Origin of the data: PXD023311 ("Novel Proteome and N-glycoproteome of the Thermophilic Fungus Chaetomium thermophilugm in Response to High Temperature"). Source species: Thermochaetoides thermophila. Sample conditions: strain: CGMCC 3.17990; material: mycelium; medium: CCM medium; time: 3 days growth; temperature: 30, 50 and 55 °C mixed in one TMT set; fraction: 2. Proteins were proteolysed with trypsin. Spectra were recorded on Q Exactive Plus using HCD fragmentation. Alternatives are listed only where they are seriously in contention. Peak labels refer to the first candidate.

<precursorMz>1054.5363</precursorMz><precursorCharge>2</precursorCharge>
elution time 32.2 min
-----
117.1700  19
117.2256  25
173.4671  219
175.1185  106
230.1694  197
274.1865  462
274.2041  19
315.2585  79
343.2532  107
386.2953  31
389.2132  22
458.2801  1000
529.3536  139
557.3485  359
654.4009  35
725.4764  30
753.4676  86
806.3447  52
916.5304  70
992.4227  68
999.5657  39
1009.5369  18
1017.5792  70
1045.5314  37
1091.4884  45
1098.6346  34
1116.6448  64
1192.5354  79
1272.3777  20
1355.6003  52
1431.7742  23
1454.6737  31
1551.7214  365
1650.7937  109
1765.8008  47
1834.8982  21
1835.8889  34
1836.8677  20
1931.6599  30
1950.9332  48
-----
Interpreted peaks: 175.12 is y1 | 274.19 is y2 | 389.21 is y3 | 806.34 is y7 | 992.42 is y8 | 1091.49 is y9 | 1192.54 is y10 | 1355.60 is y11 | 1454.67 is y12 | 1551.72 is y13 | 1650.79 is y14 | 1765.80 is y15 | 343.25 is b1 | 458.28 is b2 | 557.35 is b3 | 654.40 is b4 | 753.47 is b5 | 916.53 is b6 | 1017.58 is b7 | 1116.64 is b8 | 1834.90 is b14 | 999.57 is b7-18 | 1098.63 is b8-18 | 315.26 is a1 | 529.35 is a3 | 725.48 is a5 | 1045.53 is prec-18^2+ | 230.17 is whole tag | 1835.89 is b14 isotope
Candidate sequences:
1) (tmt)-LDVPVYTVWGAC(cam)EDVR, confident
Modified residues: a TMT 6/10/11-plex tag on the N-terminus and carbamidomethylation on C12 | Monoisotopic mass: 2107.0611 Da | Share of listed intensity explained: 89% | Bonds covered: 12 of 15 | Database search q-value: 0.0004 | Organism: Chaetomium thermophilum | Measured neutral mass: 2107.058 Da | Residues whose order the peaks leave open: G10-E13